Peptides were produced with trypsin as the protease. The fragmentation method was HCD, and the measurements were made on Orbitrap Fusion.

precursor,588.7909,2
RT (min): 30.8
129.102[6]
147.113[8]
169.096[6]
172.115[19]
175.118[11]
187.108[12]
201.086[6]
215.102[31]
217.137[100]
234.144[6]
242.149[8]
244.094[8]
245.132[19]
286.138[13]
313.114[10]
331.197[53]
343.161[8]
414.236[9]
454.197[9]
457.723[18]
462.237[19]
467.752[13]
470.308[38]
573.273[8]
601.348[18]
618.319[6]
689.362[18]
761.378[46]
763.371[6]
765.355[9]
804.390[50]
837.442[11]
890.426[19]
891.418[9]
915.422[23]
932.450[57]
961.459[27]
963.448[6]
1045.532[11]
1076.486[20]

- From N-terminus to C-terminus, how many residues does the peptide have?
  Peptide length = 10 residues.

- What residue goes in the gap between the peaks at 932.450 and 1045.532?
  They sit 113.082 apart, and that matches leucine or isoleucine (L/I) (residue mass 113.084).

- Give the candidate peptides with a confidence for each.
  MLQDVQMPSK
Confidence: 0.99

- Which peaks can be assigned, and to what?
  y1+ (147.113) | y2+ (234.144) | y3+ (331.197) | y4+ (462.237) | y6+ (689.362) | y7+ (804.390) | y8+ (932.450) | y9+ (1045.532) | b2+ (245.132) | y1-H2O+ (129.102) | y5-NH3+ (573.273) | y8-NH3+ (915.422) | y8-H2O++ (457.723) | a2+ (217.137) | LQ internal (242.149) | QD internal (244.094) | QDV internal (343.161)
Apparently also in the isolation window: VDAEC[+57.0215]MPVVR/2 at m/z 588.28, with y1+ (175.118) | b2+ (215.102) | b3+ (286.138) | y4+ (470.308) | y5+ (601.348) | y6+ (761.378) | y7+ (890.426) | y8+ (961.459) | y9+ (1076.486)